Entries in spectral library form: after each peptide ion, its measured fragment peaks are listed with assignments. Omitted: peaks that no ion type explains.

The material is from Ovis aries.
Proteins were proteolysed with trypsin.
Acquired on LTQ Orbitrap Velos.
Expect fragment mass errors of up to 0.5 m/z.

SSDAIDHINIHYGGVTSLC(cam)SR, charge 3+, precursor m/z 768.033
602.3[156] b11++
618.9[144] y11++
622.4[220] y5
683.8[303] b12++
723.4[563] y6
724.5[123] y6 iso1
790.8[118] b15++
839.6[220] b8
857.7[337] y15++
879.6[244] y8
884.8[133] b17++
915.4[276] y16++
936.5[1000] y9
937.5[330] y9 iso1
953.6[350] b9
971.8[152] y17++
1066.6[466] b10
1067.6[179] b10 iso1
1099.7[688] y10
1100.7[314] y10 iso1
Confidence: firm

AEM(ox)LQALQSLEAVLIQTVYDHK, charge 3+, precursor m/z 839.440
348.2[207] b3
589.4[303] b5
660.4[449] b6
762.4[227] y6
773.1[484] y20+++
808.7[530] y14++
872.6[170] y15++ or y7-H2O
929.4[910] y16++
964.8[953] y17++
1003.8[322] y8
1028.8[1000] y18++
1085.3[726] y19++
1116.8[176] y9
1158.9[190] y20++
Confidence: firm

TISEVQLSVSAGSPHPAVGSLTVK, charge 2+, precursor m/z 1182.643
512.3[59] b5-H2O
604.5[141] y6
640.5[64] b6-H2O
658.5[66] b6
703.6[98] y7
753.5[147] b7-H2O
771.6[102] b7
871.6[853] y9
872.7[212] y9 iso1
918.4[55] y19++
1008.7[91] y10
1009.6[71] y10 iso1
1087.9[83] a11 or y11-H2O
1105.7[576] y11
1106.8[236] y11 iso1
1192.9[74] y12
1193.8[67] y12 iso1
1249.8[620] y13
1250.8[319] y13 iso1
1320.9[333] y14
1322.0[101] y14 iso1
1390.0[124] y15-H2O
1407.9[1000] y15
1408.9[450] y15 iso1
1465.9[76] a15
1477.0[75] b15-NH3
1494.0[359] b15
1495.0[117] b15 iso1
1507.1[300] y16
1508.0[164] y16 iso1
1576.0[88] y17-H2O
1594.0[494] y17
1595.1[224] y17 iso1
1707.1[137] y18
1708.2[140] y18 iso1
1761.2[303] b18
1762.2[87] b18 iso1
1817.3[64] y19-H2O
1818.2[104] b19 or y19-NH3
Confidence: firm

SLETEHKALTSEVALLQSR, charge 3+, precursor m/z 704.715
262.2[88] y2
373.2[81] y3-NH3
390.2[427] y3
503.3[1000] y4
504.4[130] y4 iso1
555.9[98] b10++
616.4[911] y5
617.5[129] y5 iso1
638.1[78] y17+++
664.1[231] b12++
669.4[217] a6 or y6-H2O
740.2[131] b14-H2O++
748.9[255] b14++
769.6[77] y7-NH3
777.0[106] y14++
786.6[747] y7
787.6[225] y7 iso1
796.6[79] b15-H2O++
805.7[190] b15++
862.1[129] b16++
892.1[97] y16++
915.6[125] y8
916.8[81] y8 iso1
926.2[130] b17++
956.7[186] y17++
969.9[75] b18++
1002.7[193] y9
1009.7[151] b9
1103.8[96] y10
Confidence: firm

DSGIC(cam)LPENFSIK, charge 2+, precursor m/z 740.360
345.1[105] a4
347.2[50] y3
515.3[50] b5-H2O
533.2[63] b5
628.4[128] b6-H2O
646.3[277] b6
834.5[1000] y7
947.8[230] y8
1107.7[490] y9
1133.7[49] b10
Confidence: firm